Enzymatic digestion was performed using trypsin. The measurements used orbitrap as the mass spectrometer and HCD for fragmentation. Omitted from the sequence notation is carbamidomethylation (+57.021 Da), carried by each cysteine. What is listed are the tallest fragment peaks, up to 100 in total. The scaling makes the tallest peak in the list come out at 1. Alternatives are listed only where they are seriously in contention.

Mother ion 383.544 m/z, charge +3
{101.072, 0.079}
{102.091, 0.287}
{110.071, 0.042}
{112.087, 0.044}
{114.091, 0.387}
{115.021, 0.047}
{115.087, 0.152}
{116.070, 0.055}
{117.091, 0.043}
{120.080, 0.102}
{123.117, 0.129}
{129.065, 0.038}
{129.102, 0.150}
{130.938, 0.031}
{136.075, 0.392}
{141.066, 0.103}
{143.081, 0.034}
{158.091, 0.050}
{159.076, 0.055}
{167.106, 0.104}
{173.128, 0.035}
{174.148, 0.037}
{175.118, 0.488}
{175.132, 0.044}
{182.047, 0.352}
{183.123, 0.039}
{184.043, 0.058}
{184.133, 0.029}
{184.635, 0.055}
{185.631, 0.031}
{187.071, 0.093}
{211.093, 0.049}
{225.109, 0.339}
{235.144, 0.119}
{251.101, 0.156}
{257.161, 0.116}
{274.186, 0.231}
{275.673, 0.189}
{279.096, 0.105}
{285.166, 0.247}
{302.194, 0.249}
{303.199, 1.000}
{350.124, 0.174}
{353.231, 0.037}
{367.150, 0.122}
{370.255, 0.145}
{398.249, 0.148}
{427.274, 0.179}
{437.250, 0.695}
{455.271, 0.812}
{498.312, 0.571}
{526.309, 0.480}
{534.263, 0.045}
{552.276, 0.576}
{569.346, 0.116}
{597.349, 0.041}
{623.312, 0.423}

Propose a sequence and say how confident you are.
{"RAGLGAADYVR": "99%"}

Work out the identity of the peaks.
101.072 internal-AG-CO
112.087 immonium R-NH3
115.087 internal-AA-CO
129.065 internal-AG
136.075 immonium Y
143.081 internal-AA
158.091 y1-NH3
159.076 internal-AD-CO
175.118 y1
187.071 internal-AD
251.101 internal-DY-CO
257.161 y2-NH3
274.186 y2
279.096 internal-DY
285.166 b3
370.255 a4
398.249 b4
427.274 a5
437.250 y3
455.271 b5
498.312 a6
526.309 b6
534.263 y4-H2O
552.276 y4
569.346 a7
597.349 b7
623.312 y5

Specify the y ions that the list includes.
y1, y2, y3, y4 and y5.

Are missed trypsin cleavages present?
The count is 1, after R1.

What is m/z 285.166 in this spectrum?
The m/z 285.166 peak is b3, meaning the first 3 residues (RAG), charge 1+.